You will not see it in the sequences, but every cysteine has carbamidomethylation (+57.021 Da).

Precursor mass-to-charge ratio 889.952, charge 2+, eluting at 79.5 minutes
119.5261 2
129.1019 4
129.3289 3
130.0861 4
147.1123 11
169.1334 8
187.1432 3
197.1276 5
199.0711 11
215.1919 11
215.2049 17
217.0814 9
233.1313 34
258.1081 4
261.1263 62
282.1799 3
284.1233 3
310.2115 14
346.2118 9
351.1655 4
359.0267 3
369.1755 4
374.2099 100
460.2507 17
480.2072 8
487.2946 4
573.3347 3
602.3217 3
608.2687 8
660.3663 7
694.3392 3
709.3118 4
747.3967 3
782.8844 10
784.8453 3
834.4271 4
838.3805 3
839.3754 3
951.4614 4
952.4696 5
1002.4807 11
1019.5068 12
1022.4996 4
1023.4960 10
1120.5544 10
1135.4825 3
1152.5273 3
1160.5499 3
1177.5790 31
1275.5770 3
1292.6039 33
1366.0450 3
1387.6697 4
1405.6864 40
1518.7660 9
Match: M[Oxidation]LILDGTQGSSSINQAK (almost certain, 99%)
PTMs: oxidation on M1
Chemical formula: C73H127N21O28S
Calculated monoisotopic mass: 1777.8880 Da
Bonds covered: 13 of 16
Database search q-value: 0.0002
Neutral mass: 1777.889 Da
Annotation:
129.1019 y1-H2O
130.0861 y1-NH3
147.1123 y1
197.1276 b2-CH4SO
233.1313 a2
261.1263 b2
310.2115 b3-CH4SO
346.2118 y3
374.2099 b3
460.2507 y4
487.2946 b4
573.3347 y5
602.3217 b5
660.3663 y6
694.3392 y14-H2O++
747.3967 y7
834.4271 y8
1002.4807 y10-NH3
1019.5068 y10
1120.5544 y11
1160.5499 y12-NH3
1177.5790 y12
1275.5770 y13-NH3
1292.6039 y13
1387.6697 y14-H2O
1405.6864 y14
1518.7660 y15

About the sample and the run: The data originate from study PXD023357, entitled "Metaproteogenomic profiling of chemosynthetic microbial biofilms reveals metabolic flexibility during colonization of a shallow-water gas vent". Experimental condition: organism: microbial mat metagenome (Epsilon- and Gammaproteobacteria); material: filamentous microbial biofilm; setting: shallow-water marine gas vent, about 3 m depth; extract: total protein, Laemmli buffer and urea, in-gel trypsin digest; method: label-free nanoLC-MS/MS, C18, Q Exactive HF, data-dependent acquisition. The sample was digested using trypsin.